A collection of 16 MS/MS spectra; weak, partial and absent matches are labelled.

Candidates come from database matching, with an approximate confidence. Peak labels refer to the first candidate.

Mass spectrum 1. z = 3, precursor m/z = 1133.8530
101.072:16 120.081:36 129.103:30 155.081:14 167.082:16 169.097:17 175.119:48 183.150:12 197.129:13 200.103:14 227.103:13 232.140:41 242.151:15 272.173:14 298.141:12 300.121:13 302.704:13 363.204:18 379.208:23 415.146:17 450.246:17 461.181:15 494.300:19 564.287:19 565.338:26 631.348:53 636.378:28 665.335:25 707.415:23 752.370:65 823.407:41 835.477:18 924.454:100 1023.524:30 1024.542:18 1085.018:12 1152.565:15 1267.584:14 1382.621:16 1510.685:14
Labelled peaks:
175.12: y1 +R
232.14: y2 +G
379.21: y3 +F
450.25: y4 +A
564.29: y5 +N
665.34: y6 +T
752.37: y7 +S
823.41: y8 +A
924.45: y9 +T
1023.52: y10 +V
1152.57: y11 +E
1267.58: y12 +D
1382.62: y13 +D
1510.69: y15 +GA
461.18: b4-H2O
494.30: b5-H3PO4
565.34: b6-H3PO4
636.38: b7-H3PO4
707.42: b8-H3PO4
835.48: b9-H3PO4
155.08: internal GP
200.10: internal AQ
242.15: internal QL
300.12: internal PSD
415.15: internal PSDD
101.07: immonium Q
120.08: immonium F
Hits:
* LS[+79.9663]PTLAAAQLQLGPSDDEGADDEVTASTNAFGR picked at isotope +2 - 95%
Monoisotopic mass: 3396.5359 Da
Backbone bonds with an ion: 14 of 32
Precursor neutral mass: 3398.537 Da (M+2 peak)

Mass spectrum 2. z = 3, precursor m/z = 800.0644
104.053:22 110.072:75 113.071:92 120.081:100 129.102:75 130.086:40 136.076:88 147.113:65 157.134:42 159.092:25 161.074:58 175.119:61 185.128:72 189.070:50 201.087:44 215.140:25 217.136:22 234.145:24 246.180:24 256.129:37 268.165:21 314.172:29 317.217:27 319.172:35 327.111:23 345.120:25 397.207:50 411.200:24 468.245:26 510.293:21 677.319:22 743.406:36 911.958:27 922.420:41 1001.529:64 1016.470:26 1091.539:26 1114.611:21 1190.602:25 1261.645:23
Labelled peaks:
147.11: y1 +K
246.18: y2 +V
317.22: y3 +A
1091.54: y9
1190.60: y10 +V
1261.65: y11 +A
911.96: y18^2
189.07: b2 +GM
129.10: y1-H2O
130.09: y1-NH3
345.12: b4-H2O
161.07: a2
157.13: internal IA-CO
185.13: internal IA
201.09: internal EA
104.05: immonium M
110.07: immonium H
120.08: immonium F
136.08: immonium Y
Hits:
* GMSSVIAGAGPAHAVYFATYEAVK picked at isotope +1 - 90%
Monoisotopic mass: 2396.1835 Da
Backbone bonds with an ion: 8 of 23
Precursor neutral mass: 2397.171 Da (M+1 peak)

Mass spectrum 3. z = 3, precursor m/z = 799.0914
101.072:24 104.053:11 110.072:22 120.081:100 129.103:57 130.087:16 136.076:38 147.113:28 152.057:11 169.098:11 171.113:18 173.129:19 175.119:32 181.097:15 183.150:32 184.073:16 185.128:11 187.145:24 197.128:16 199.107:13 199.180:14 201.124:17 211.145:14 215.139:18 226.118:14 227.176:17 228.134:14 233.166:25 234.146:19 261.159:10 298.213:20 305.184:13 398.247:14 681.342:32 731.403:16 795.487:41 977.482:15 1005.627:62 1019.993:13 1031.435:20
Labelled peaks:
147.11: y1 +K
795.49: y7
398.25: y7^2
1005.63: y9 +PI
201.12: b2 +SL
129.10: y1-H2O
130.09: y1-NH3
173.13: a2
101.07: immonium Q
110.07: immonium H
Hits:
* SLS[+79.9663]HASSTPTLVQPIPIRPGQK picked at isotope +1 - 15%
* SLSHAS[+79.9663]STPTLVQPIPIRPGQK picked at isotope +1 - 15%
* SLSHASST[+79.9663]PTLVQPIPIRPGQK picked at isotope +1 - 10%
* SLSHASSTPT[+79.9663]LVQPIPIRPGQK picked at isotope +1 - 10%
Precursor neutral mass: 2394.252 Da (M+1 peak)

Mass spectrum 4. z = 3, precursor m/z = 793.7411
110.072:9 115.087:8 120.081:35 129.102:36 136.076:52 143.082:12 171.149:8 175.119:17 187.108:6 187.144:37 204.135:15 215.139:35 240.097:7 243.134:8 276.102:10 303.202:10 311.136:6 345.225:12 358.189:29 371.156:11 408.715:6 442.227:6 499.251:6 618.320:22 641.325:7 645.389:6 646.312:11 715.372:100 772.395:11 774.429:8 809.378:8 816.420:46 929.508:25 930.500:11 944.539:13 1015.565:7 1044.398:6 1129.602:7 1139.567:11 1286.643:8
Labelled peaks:
175.12: y1 +R
345.23: y3 +GI
618.32: y6 +GSE
715.37: y7 +P
358.19: y7^2
816.42: y8 +T
408.72: y8^2
929.51: y9 +I
143.08: b2 +AA
641.33: b7
1139.57: b12
1286.64: b13 +F
115.09: a2
187.14: internal IT-CO
215.14: internal IT
371.16: internal PASD
120.08: immonium F
136.08: immonium Y
Hits:
* AAEQAGIKPASDFYITPGSEGIR picked at isotope +1 - 90%
Monoisotopic mass: 2377.1914 Da
Backbone bonds with an ion: 10 of 22
Precursor neutral mass: 2378.201 Da (M+1 peak)

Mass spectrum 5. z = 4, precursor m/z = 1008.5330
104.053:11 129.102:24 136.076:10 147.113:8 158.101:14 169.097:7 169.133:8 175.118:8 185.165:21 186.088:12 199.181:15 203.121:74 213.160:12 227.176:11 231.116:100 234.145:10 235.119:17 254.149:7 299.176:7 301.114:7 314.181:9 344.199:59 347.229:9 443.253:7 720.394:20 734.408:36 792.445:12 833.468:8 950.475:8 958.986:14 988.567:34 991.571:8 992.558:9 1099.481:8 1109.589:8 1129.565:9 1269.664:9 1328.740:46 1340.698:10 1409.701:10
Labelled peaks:
147.11: y1 +K
234.15: y2 +S
347.23: y3 +L
792.45: y8
988.57: y10 +PV
1328.74: y14
231.12: b2 +MV
344.20: b3 +L
129.10: y1-H2O
203.12: a2
169.10: internal PA
185.17: internal VL-CO
186.09: internal GAG
199.18: internal IL-CO
213.16: internal VL
227.18: internal IL
235.12: internal PH
254.15: internal GVP
104.05: immonium M
136.08: immonium Y
Hits:
* MVLVGAGGVPHEQLVEMADKYFSKLPATAPVSSASILSK picked at isotope +3 - 40%
* MVLVGAGGVPHEQ[+0.9840]LVEMADKYFSKLPATAPVSSASILSK picked at isotope +2 - 15%
Precursor neutral mass: 4030.103 Da (M+3 peak)

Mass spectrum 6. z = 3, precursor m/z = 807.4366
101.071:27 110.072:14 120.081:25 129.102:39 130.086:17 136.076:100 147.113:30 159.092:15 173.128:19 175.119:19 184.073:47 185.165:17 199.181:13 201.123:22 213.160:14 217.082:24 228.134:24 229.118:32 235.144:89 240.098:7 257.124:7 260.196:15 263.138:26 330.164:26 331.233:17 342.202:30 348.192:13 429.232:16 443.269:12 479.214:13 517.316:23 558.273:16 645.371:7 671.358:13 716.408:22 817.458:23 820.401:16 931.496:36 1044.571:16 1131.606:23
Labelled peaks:
147.11: y1 +K
260.20: y2 +L
331.23: y3 +A
517.32: y4 +W
645.37: y5 +Q
716.41: y6 +A
817.46: y7 +T
931.50: y8 +N
1044.57: y9 +L
1131.61: y10 +S
263.14: b2 +YV
479.21: b4 +SE
820.40: b7 +IVE
129.10: y1-H2O
130.09: y1-NH3
235.14: a2
173.13: internal SL-CO
185.17: internal IV-CO
201.12: internal SL
213.16: internal IV
217.08: internal SE
228.13: internal VQ
229.12: internal VE
257.12: internal QQ
330.16: internal SEI
342.20: internal EIV
429.23: internal VSEI
101.07: immonium Q
136.08: immonium Y
159.09: immonium W
Hits:
* YVSEIVELVQQSLNTAQWALK picked at isotope +1 - 98%
Monoisotopic mass: 2418.2795 Da
Backbone bonds with an ion: 13 of 20
Precursor neutral mass: 2419.288 Da (M+1 peak)

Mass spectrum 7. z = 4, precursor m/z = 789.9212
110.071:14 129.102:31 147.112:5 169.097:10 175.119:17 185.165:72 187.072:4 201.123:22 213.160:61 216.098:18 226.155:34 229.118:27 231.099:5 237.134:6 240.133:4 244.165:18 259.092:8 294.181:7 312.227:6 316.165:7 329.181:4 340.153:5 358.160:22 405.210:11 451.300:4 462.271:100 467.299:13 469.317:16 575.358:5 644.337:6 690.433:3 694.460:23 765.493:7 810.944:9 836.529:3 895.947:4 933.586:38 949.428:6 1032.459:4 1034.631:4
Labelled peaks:
147.11: y1 +K
244.17: y2 +P
469.32: y4 +PK
694.46: y6 +PK
765.49: y7 +A
836.53: y8 +A
933.59: y9 +P
467.30: y9^2
1034.63: y10 +T
810.94: y16^2
213.16: b2 +VL
312.23: b3 +V
129.10: y1-H2O
226.16: y2-H2O
451.30: y4-H2O
185.17: a2
169.10: internal PA
201.12: internal VE-CO
229.12: internal VE
231.10: internal ET
240.13: internal PAA
259.09: internal EE
358.16: internal VEE
110.07: immonium H
Hits:
* VLVEEVEDEDLHKPVSSSETPAAPKPKPK picked at isotope +1 - 90%
Monoisotopic mass: 3154.6398 Da
Backbone bonds with an ion: 11 of 28
Precursor neutral mass: 3155.656 Da (M+1 peak)

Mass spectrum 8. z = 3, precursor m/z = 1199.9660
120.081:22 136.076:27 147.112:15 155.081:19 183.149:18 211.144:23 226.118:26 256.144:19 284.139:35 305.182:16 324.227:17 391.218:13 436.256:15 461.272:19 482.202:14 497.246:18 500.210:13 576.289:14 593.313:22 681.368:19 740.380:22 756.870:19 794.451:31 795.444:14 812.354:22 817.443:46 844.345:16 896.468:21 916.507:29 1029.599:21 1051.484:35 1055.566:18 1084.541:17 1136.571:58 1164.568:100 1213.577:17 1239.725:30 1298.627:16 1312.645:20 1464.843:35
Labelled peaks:
147.11: y1 +K
305.18: y3 +GT
461.27: y5 +GV
576.29: y6 +D
817.44: y9 +GAI
916.51: y10 +V
1029.60: y11 +I
1239.73: y13 +PI
1464.84: y16 +PGA
497.25: b5
681.37: b7 +AI
794.45: b8 +I
1055.57: b11 +GGF
1298.63: b14 +GGE
756.87: b16^2 +VD
155.08: internal PG
183.15: internal PI-CO
211.14: internal PI
226.12: internal PGA
324.23: internal PII
436.26: internal PGAPI
120.08: immonium F
136.08: immonium Y
Hits:
* RPGADAIIGGFGGEVDLSQAGYPGAPIIVGAIDGVGTK picked at isotope +2 - 85%
Monoisotopic mass: 3594.8682 Da
Backbone bonds with an ion: 15 of 37
Precursor neutral mass: 3596.876 Da (M+2 peak)

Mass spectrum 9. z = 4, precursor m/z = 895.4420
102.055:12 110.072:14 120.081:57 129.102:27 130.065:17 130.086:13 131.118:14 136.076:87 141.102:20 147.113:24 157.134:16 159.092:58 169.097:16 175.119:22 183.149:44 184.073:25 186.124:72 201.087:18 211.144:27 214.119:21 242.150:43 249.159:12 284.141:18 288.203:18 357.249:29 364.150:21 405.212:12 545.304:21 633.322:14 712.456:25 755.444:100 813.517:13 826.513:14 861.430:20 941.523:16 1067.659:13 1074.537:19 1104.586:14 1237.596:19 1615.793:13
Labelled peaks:
175.12: y1 +R
288.20: y2 +L
545.30: y5 +AGE
755.44: y7 +PI
941.52: y8 +W
1104.59: y9 +Y
214.12: b2 +NV
186.12: a2
183.15: internal PI-CO
211.14: internal PI
242.15: internal IAG
284.14: internal PW
102.06: immonium E
110.07: immonium H
120.08: immonium F
136.08: immonium Y
159.09: immonium W
Hits:
* NVGFELVHHEDLADRNDPMPWYWPIAGELR picked at isotope +2 - 80%
* NVGFELVHHEDLADRN[+0.9840]DPMPWYWPIAGELR picked at isotope +1 - 5%
Precursor neutral mass: 3577.739 Da (M+2 peak)

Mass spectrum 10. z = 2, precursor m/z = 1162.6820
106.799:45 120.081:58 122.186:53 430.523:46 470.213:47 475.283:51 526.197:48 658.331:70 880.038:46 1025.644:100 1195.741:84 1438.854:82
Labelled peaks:
1025.64: y11
1195.74: y13 +AV
1438.85: y16 +SGV
658.33: b7
470.21: b5-H2O
Hits:
* EGLMGVAIISGVAVAAGVIGGVLLR picked at isotope +2 - 60%
Precursor neutral mass: 2323.349 Da (M+2 peak)

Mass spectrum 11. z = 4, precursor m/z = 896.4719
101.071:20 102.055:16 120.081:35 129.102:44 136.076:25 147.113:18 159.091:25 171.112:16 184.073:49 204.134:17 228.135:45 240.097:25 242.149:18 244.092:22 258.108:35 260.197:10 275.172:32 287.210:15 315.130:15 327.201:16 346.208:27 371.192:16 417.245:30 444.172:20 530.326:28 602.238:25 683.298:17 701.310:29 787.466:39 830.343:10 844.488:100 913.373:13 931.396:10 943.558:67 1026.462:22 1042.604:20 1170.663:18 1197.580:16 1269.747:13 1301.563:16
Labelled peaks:
147.11: y1 +K
204.13: y2 +G
275.17: y3 +A
346.21: y4 +A
417.25: y5 +A
530.33: y6 +L
787.47: y9 +GTV
844.49: y10 +G
943.56: y11 +V
1269.75: y14 +VQV
244.09: b3 +AGD
315.13: b4 +A
444.17: b5 +E
602.24: b7 +SA
701.31: b8 +V
830.34: b9 +E
931.40: b10 +T
129.10: y1-H2O
683.30: b8-H2O
1026.46: b11-H2O
101.07: a2
171.11: internal AV
228.14: internal VQ
240.10: internal EQ-H2O
242.15: internal QL
258.11: internal EQ
327.20: internal VQV
371.19: internal IEQ
102.06: immonium E
Hits:
* AGDAESAVETIEQLAATDAGEIGIVQVVGGTVLAAAGK picked at isotope +1 - 98%
Monoisotopic mass: 3580.8472 Da
Backbone bonds with an ion: 17 of 37
Precursor neutral mass: 3581.858 Da (M+1 peak)

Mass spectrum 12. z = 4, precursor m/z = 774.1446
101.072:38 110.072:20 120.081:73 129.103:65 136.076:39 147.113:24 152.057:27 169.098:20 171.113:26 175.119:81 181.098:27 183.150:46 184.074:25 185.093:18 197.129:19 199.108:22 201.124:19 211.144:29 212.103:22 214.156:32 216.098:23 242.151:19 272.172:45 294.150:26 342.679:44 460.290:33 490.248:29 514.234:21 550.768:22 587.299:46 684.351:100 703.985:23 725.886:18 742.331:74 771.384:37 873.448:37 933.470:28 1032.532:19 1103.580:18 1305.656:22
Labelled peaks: no assignments
Hits: unknown
Precursor neutral mass: 3092.549 Da

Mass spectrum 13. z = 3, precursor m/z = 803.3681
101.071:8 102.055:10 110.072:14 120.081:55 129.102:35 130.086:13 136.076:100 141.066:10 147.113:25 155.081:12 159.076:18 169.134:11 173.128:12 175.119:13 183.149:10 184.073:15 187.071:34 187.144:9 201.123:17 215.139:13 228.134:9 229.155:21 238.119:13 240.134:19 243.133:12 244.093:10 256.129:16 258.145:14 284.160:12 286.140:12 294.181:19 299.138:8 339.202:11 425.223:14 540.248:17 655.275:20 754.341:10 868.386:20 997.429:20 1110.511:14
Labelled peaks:
147.11: y1 +K
294.18: y2 +F
425.22: y3 +M
540.25: y4 +D
655.28: y5 +D
754.34: y6 +V
868.39: y7 +N
997.43: y8 +E
1110.51: y9 +L
187.07: b2 +GE
286.14: b3 +V
129.10: y1-H2O
130.09: y1-NH3
159.08: a2
258.15: a3
155.08: internal PG
187.14: internal TL-CO
215.14: internal TL
238.12: internal PGT-H2O
243.13: internal LE
244.09: internal EN
256.13: internal PGT
102.06: immonium E
120.08: immonium F
136.08: immonium Y
Hits:
* GEVSTLEPGTYYLENVDDMFK picked at isotope +1 - 99%
Monoisotopic mass: 2406.0937 Da
Backbone bonds with an ion: 11 of 20
Precursor neutral mass: 2407.082 Da (M+1 peak)

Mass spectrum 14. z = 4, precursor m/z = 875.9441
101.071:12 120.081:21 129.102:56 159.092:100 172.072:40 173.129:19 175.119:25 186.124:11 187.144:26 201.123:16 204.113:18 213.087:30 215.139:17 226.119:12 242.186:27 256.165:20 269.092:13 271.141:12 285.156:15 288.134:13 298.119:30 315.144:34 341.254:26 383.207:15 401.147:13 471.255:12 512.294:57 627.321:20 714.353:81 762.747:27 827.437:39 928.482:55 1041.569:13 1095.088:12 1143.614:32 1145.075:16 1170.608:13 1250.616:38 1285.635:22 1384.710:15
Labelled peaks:
175.12: y1 +R
512.29: y4 +SHL
627.32: y5 +D
714.35: y6 +S
827.44: y7 +I
928.48: y8 +T
1041.57: y9 +I
1170.61: y10 +E
1285.64: y11 +D
1384.71: y12 +V
1250.62: y22^2
215.14: b2 +LT
383.21: b3-H2O
187.14: a2
172.07: internal GN
173.13: internal SI-CO
201.12: internal SI
213.09: internal PD
271.14: internal GNV
285.16: internal IGN
288.13: internal TW
315.14: internal WQ
401.15: internal PDMG
101.07: immonium Q
159.09: immonium W
Hits:
* LTWQSIGNVPDMGMTQLNKVDEITISDSHLR picked at isotope +2 - 85%
Monoisotopic mass: 3497.7283 Da
Backbone bonds with an ion: 12 of 30
Precursor neutral mass: 3499.747 Da (M+2 peak)

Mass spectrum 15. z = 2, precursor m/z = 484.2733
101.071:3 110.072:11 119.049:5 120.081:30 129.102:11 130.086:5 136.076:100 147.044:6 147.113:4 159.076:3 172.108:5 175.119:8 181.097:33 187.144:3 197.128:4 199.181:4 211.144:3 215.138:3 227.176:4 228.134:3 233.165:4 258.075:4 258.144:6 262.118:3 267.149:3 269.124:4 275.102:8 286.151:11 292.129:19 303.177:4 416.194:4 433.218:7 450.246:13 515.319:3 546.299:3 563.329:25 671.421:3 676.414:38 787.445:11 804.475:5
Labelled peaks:
303.18: y2 +NR[+14.0157]
450.25: y3 +F
563.33: y4 +L
676.41: y5 +I
804.48: y6 +Q
292.13: b2 +YQ
172.11: y1-NH3
286.15: y2-NH3
433.22: y3-NH3
546.30: y4-NH3
787.45: y6-NH3
275.10: b2-NH3
199.18: internal IL-CO
227.18: internal IL
262.12: internal FN
101.07: immonium Q
120.08: immonium F
136.08: immonium Y
Hits:
* YQILFNR[+14.0157] - 80%
Precursor neutral mass: 966.532 Da

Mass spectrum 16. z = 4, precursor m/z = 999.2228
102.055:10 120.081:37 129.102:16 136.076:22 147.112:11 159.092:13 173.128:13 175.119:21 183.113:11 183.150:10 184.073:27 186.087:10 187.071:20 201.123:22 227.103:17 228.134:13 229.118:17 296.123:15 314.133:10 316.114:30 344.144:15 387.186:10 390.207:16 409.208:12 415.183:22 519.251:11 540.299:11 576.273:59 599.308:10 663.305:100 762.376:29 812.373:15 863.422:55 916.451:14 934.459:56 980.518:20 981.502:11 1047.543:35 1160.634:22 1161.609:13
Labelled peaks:
175.12: y1 +R
390.21: y3 +QS
519.25: y4 +E
576.27: y5 +G
663.31: y6 +S
762.38: y7 +V
863.42: y8 +T
934.46: y9 +A
1047.54: y10 +L
1160.63: y11 +L
187.07: b2 +AD
316.11: b3 +E
415.18: b4 +V
916.45: y9-H2O
812.37: b8-H2O
387.19: a4
173.13: internal SI-CO
183.11: internal SI-H2O
201.12: internal SI
227.10: internal PE
228.13: internal VQ
229.12: internal EV
296.12: internal PES-H2O
314.13: internal PES
344.14: internal DEV
540.30: internal PESIL
102.06: immonium E
Hits:
* ADEVQSSIEATTSN[+0.9840]IDDLEASETPESILLATVSGEQSR - 55%
* ADEVQSSIEATTSNIDDLEASETPESILLATVSGEQSR picked at isotope +1 - 30%
Precursor neutral mass: 3992.862 Da

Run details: The origin of the sample is Neurospora crassa. Proteins were subjected to digestion with trypsin. Acquisition instrument: Q Exactive.